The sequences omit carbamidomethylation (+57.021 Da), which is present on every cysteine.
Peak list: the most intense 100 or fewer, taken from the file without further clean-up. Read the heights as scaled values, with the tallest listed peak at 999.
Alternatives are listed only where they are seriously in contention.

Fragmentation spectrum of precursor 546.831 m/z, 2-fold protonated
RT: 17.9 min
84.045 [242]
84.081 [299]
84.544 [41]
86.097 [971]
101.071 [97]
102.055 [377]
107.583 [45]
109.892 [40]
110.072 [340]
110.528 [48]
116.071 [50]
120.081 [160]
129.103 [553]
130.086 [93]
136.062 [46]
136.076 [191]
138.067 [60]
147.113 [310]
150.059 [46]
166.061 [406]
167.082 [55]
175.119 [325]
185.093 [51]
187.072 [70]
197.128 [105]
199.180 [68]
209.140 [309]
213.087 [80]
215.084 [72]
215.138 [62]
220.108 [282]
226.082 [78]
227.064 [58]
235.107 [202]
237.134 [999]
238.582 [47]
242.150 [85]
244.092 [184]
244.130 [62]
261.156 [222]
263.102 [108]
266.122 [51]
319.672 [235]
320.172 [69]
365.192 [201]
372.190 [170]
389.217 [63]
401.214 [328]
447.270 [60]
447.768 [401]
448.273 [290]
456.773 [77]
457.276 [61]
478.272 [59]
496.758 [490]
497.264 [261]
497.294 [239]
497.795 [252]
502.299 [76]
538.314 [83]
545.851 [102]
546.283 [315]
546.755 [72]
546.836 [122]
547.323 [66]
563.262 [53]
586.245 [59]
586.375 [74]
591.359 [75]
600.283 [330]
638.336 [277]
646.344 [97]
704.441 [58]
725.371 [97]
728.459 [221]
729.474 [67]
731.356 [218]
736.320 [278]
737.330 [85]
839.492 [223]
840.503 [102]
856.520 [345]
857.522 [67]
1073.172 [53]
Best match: VHQLLLQNK [very strong, 99%]
Intensity explained: 45%
Protein: Carboxyl-terminal PDZ ligand of neuronal nitric oxide synthase protein (NOS1AP, O75052)
Location: 335-343
Species: Homo sapiens
Observed mass: 1091.647 Da
Order taken from the database: none
Explained peaks:
84.045	Imm-Q-NH3
84.081	Imm-K-NH3
86.097	Imm-L/I
101.071	Imm-Q
110.072	Imm-H
129.103	y1-H2O+
130.086	y1-NH3+
147.113	y1+
209.140	a2+
237.134	b2+
244.130	y2-NH3+
261.156	y2+
365.192	b3+
372.190	y3-NH3+
389.217	y3+
478.272	b4+
497.294	y8++
497.795	y8++ isotope
502.299	y4+
538.314	prec-NH3++
591.359	b5+
704.441	b6+
728.459	y6+
839.492	y7-NH3+
840.503	y7-NH3+ isotope
856.520	y7+
857.522	y7+ isotope

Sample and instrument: Sample from Homo sapiens. Deep proteome profiling of two hepatocellular carcinoma cell lines, Hep3B and MHCC97H, for the Chinese Human Proteome Project covering chromosomes 1, 8 and 20. Each cell line lysate was digested and separated into 24 fractions, and each was analysed in two technical replicates. Experimental condition: run type: fraction series; strain: Hep3B; material: cells; health: hepatocellular carcinoma; method: Q Exactive, data-dependent LC-MS/MS; fraction: fraction 14. Fragmentation type: HCD.